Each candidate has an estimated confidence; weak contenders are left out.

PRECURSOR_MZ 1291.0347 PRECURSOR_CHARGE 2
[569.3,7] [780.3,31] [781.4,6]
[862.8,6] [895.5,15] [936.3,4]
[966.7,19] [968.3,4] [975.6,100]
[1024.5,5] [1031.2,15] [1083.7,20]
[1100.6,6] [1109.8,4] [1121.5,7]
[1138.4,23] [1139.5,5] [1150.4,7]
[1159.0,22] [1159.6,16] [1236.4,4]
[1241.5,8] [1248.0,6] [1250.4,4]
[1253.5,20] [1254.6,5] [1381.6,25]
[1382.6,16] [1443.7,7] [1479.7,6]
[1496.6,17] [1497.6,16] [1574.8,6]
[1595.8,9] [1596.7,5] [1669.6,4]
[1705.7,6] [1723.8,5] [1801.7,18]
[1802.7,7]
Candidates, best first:
1. TYC[Trioxidation]SEPEKVDKDNEDFQESNR (90%)
Modified residues: trioxidation on C3 | Molecular formula: C104H157N29O46S | Matched intensity: 82% | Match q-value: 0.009 | Protein match: Ceruloplasmin (CP, P00450) | Residues: 238-258 | Measured neutral mass: 2580.055 Da
Peaks accounted for: 780.3 y6; 895.5 y7; 1024.5 y8; 1138.4 y9; 1253.5 y10; 1381.6 y11; 1496.6 y12; 1595.8 y13; 1723.8 y14; 975.6 y16^2; 1083.7 y18^2; 1159.0 y19^2; 1443.7 b12; 1801.7 b15; 1121.5 y9-17; 1236.4 y10-17; 1479.7 y12-17; 1705.7 y14-18; 1031.2 y17-18^2; 968.3 b8-18; 1669.6 b14-17; 781.4 y6 isotope; 1139.5 y9 isotope; 1254.6 y10 isotope; 1382.6 y11 isotope; 1497.6 y12 isotope; 1596.7 y13 isotope; 1802.7 b15 isotope

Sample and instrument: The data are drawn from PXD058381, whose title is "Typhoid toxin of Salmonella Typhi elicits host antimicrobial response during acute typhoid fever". Sample origin: Homo sapiens. Plasma immunodepleted of 14 abundant proteins (MARS-14), acetone precipitated, S-Trap trypsin digestion; nanoLC (125 min gradient, C18) on Orbitrap Elite, label-free quantification with MaxQuant. Experimental condition: material: blood plasma, immunodepleted of 14 abundant proteins. Proteolysis: trypsin. Instrument: LTQ Orbitrap Elite (fragmentation by CID). MS2 resolution: low (0.5 m/z tolerance).